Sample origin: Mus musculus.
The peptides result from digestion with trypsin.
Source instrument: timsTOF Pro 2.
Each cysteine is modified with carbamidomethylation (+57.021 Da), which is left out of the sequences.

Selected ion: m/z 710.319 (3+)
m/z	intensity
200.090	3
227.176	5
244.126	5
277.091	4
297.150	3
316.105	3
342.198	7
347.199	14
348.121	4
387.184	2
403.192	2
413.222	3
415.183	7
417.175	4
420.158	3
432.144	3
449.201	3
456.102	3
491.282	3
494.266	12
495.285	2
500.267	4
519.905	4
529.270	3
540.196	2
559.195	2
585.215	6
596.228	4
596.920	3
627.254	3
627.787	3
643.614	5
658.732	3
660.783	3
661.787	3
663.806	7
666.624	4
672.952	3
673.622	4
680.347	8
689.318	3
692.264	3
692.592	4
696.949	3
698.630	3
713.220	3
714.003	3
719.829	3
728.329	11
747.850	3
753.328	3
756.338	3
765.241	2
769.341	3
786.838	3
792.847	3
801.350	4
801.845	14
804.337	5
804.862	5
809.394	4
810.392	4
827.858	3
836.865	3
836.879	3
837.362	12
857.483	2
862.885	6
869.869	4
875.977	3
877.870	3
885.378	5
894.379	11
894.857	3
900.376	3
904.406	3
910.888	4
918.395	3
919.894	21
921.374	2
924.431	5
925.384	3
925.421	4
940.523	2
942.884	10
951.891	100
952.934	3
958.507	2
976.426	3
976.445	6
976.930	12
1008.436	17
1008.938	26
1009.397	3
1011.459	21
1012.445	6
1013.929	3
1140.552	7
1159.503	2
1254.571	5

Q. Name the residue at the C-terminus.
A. Arginine, symbol R.

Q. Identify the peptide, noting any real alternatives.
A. LLDDAM(+15.99)EADKSDEWFATR (almost certain)

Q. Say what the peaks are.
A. [(347.199, "y3"), (494.266, "y4"), (680.347, "y5"), (809.394, "y6"), (924.431, "y7"), (1011.459, "y8"), (1254.571, "y10"), (627.787, "y10 2+"), (801.350, "y13 2+"), (836.865, "y14 2+"), (894.379, "y15 2+"), (951.891, "y16 2+"), (1008.436, "y17 2+"), (227.176, "b2"), (342.198, "b3"), (804.337, "b7"), (660.783, "b12 2+"), (792.847, "y13-NH3 2+"), (804.862, "y14-CH4SO 2+"), (827.858, "y14-H2O 2+"), (885.378, "y15-H2O 2+"), (919.894, "y16-CH4SO 2+"), (942.884, "y16-H2O 2+"), (918.395, "b16-H2O 2+"), (244.126, "internal DK"), (348.121, "internal AM(+15.99)E"), (415.183, "internal LDDA"), (810.392, "y6 isotope"), (1008.938, "y17 2+ isotope")]

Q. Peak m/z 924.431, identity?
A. The ion y7 accounts for m/z 924.431: the last 7 residues (DEWFATR), charge 1+.

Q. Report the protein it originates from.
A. Glyoxalase domain-containing protein 4 (Glod4, Q9CPV4), residues 274 to 291.

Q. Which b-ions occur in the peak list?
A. b2, b3, b7 and b12.

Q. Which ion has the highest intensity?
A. Ion: y16 2+. m/z: 951.891. Corresponds to the last 16 residues (DDAMEADKSDEWFATR), charge 2+.